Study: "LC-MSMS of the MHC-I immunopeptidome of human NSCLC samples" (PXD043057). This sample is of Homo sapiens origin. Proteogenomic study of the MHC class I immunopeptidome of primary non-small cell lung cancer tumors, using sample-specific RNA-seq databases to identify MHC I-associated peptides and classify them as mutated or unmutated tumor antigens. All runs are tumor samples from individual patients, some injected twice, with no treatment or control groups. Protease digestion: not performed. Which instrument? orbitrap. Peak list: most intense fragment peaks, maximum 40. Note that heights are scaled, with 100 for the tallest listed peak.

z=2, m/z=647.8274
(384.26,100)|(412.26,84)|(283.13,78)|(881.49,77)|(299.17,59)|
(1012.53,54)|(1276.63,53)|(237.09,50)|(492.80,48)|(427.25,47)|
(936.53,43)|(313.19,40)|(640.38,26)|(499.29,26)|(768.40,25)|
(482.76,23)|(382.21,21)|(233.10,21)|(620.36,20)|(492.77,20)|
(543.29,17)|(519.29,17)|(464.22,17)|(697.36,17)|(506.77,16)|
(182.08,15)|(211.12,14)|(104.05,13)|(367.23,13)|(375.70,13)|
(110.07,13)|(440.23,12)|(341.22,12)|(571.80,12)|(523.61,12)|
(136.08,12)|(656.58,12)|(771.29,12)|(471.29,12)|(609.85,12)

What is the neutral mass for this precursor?
Applying (m/z − 1.00728) × 2 yields 1293.640 Da.

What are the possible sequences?
1) ARPDEKAIMTY, probability 0.99

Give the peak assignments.
immonium M 104.05, immonium Y 136.08, y1 182.08, b2-NH3 211.12, y2 283.13, b7-H2O++ 375.70, b4 440.23, b9++ 506.77, b6 697.36, b7 768.40, b8 881.49, b9 1012.53

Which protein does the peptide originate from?
Alpha-actinin-1 (ACTN1, P12814), residues 231 to 241 (shared; other genes: 1).

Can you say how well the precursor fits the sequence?
The mass error is +1.2 ppm, as the calculated m/z is 647.8266.